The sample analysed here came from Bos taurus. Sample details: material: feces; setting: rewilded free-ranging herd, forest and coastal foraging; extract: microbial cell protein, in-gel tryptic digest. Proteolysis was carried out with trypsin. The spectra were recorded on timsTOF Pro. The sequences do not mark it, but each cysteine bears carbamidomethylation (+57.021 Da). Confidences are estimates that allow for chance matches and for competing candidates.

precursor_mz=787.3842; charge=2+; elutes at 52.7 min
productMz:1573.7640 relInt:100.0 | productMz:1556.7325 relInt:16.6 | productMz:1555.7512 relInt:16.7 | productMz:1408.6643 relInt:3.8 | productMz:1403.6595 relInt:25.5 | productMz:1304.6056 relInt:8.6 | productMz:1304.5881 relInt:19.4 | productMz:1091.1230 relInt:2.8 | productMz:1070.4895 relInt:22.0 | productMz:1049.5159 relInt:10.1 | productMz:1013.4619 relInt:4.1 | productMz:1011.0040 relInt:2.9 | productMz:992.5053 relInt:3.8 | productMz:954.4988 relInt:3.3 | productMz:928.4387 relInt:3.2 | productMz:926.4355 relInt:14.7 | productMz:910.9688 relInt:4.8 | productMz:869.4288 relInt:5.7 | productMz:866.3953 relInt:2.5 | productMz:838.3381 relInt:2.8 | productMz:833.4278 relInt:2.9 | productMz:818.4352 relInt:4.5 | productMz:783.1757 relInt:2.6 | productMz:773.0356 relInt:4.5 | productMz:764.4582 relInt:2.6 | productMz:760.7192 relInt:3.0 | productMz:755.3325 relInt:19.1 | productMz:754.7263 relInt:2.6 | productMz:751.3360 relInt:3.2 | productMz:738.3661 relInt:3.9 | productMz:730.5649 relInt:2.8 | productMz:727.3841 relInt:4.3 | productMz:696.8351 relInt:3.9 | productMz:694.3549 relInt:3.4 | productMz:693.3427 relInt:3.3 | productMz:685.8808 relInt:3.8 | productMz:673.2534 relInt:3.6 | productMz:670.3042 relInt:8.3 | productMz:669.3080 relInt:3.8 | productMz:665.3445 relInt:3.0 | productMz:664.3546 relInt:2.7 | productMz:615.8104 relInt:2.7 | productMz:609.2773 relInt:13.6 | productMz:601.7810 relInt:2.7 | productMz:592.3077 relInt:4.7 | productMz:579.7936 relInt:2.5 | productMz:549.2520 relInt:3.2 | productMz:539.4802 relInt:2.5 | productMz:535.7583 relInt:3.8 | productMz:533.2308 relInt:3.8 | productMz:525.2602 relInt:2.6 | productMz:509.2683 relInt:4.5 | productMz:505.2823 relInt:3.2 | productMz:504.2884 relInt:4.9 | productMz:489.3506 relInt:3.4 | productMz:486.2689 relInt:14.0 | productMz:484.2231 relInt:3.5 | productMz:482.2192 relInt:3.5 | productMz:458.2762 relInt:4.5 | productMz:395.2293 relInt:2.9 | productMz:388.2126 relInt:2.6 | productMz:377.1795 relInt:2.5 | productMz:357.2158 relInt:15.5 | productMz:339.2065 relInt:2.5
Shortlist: {"GIVSFGSGLSCNTFK": "firm"}
Molecular formula: C69H108N18O22S | Theoretical neutral mass: 1572.7606 Da | Mass error: -4.3 ppm | Backbone bonds with an ion: 11 of 14 | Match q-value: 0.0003 | Protein's organism: Bos taurus | Residues the ladder does not order: G1-I2, T13-K15
Annotation: y3 at 395.23, y4 at 509.27, y5 at 669.31, y7 at 869.43, y8 at 926.44, y9 at 1013.46, y10 at 1070.49, y10^2 at 535.76, y11^2 at 609.28, y12 at 1304.59, y13 at 1403.66, b4 at 357.22, b5 at 504.29, b9 at 818.44, y13-18^2 at 693.34, b4-18 at 339.21, b5-18 at 486.27, p at 1573.76